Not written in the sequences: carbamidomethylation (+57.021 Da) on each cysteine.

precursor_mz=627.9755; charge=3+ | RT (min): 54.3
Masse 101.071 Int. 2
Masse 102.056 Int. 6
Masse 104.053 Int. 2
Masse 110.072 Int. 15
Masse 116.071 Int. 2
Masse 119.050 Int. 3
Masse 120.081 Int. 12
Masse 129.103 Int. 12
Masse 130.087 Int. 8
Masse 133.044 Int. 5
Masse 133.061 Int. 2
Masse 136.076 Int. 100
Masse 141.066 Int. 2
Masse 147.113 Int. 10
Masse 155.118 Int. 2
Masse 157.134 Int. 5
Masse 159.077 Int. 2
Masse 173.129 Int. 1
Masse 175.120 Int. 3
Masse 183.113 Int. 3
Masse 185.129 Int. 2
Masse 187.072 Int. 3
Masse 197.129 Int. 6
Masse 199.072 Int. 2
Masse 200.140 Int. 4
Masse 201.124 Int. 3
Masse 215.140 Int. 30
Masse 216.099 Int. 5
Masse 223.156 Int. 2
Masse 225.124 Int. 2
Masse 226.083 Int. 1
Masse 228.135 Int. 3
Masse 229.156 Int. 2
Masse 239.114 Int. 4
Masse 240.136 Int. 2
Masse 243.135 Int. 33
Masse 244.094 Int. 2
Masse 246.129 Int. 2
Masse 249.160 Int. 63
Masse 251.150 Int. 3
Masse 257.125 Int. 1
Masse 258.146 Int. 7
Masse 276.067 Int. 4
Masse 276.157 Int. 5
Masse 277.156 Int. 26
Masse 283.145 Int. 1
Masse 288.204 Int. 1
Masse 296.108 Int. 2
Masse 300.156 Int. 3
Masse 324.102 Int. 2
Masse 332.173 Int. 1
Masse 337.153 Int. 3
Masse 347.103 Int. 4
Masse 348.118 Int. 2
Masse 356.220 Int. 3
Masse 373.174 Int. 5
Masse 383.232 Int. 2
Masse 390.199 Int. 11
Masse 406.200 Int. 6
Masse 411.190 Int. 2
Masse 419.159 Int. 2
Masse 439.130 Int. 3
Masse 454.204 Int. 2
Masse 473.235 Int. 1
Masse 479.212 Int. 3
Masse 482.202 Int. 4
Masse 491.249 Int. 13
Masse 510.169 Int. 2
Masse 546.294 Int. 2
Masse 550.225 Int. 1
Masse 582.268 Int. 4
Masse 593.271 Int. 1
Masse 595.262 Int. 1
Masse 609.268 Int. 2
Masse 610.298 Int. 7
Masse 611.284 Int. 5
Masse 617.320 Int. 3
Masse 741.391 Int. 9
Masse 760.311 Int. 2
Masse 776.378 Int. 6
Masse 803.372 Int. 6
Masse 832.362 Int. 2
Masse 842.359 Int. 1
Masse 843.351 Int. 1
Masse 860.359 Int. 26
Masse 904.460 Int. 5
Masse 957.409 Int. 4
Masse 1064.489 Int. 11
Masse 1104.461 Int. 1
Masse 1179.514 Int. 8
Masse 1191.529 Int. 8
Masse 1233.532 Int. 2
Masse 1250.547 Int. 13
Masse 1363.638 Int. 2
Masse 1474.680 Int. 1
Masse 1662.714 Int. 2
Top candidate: IYLELADCYIHTNEK
Reliability: near certain
Theoretical neutral mass: 1880.8979 Da
Precursor error: +3.6 ppm
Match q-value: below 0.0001
Protein match: Tetratricopeptide repeat protein (HMPREF9195_00105, A0AA87NNY9)
Residues: 345-359
Order taken from the database: I1-Y2, L3-E4, I10-H11
Assignments:
102.056  Imm-E
110.072  Imm-H
129.103  y1-H2O
130.087  y1-NH3
133.044  Imm-C(cam)
136.076  Imm-Y
147.113  y1
157.134  internal LA-CO
159.077  internal AD-CO
185.129  internal LA
187.072  internal AD
215.140  internal LE-CO
216.099  internal TN
223.156  internal IH-CO
225.124  internal LE-H2O
226.083  internal NE-H2O
239.114  internal HT
243.135  internal LE
244.094  internal NE
246.129  y4++
249.160  a2
251.150  internal IH
258.146  y2-H2O
276.067  internal DC
276.157  y2
277.156  b2
296.108  internal CY-CO
300.156  internal LAD
324.102  internal CY
347.103  internal ADC
356.220  internal LEL
373.174  y3-NH3
390.199  y3
406.200  internal YLE
439.130  internal DCY
473.235  y4-H2O
482.202  internal HTNE
491.249  y4
510.169  internal ADCY
610.298  y5-H2O
611.284  y5-NH3
741.391  y6
904.460  y7
1064.489  y8
1179.514  y9
1233.532  y10-NH3
1250.547  y10
1363.638  y11

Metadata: Recorded for this sample: material: cell pellet. Enzyme: trypsin. Instrument: Q Exactive.